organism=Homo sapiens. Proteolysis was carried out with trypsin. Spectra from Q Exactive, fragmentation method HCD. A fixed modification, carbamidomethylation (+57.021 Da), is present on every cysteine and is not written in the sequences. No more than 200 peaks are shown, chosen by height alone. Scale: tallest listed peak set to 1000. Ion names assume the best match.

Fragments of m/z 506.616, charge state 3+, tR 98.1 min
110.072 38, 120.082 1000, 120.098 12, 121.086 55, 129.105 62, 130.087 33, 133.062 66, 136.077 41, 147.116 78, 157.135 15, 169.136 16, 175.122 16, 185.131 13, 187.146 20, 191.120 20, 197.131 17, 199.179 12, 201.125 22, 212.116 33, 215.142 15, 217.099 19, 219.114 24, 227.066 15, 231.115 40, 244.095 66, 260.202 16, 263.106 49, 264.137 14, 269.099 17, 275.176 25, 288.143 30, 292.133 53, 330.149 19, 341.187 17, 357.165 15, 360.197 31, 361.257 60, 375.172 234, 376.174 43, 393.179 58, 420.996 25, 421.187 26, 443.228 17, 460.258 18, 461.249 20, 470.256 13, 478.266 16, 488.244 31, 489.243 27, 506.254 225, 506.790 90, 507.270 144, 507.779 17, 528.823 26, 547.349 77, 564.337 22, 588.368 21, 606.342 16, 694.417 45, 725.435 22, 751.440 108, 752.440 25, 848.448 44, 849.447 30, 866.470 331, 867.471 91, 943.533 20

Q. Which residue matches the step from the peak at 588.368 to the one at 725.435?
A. A difference of 137.067 is observed; it matches histidine (H), residue mass 137.059.

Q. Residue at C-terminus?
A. It is lysine (K).

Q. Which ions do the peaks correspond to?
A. 120.082 immonium F, 147.116 y1+, 244.095 b2+, 129.105 y1-H2O+, 121.086 immonium F 13C, 110.072 immonium H, 130.087 y1-NH3+, 528.823 y9++, 275.176 y2+, 219.114 FA internal, 564.337 y10++, 725.435 y6+, 201.125 IS internal, 588.368 y5+, 191.120 FA-CO internal, 943.533 y8+, 460.258 QFAL internal, 157.135 AL-CO internal, 227.066 b2-NH3+, 185.131 AL internal

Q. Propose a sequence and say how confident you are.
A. DQFALAFHLISQK
Match confidence: 0.99
Could also be: nothing close

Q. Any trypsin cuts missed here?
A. The peptide contains none.

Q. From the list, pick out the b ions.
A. b2.

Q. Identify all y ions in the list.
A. y1, y2, y5, y6, y8, y9 and y10.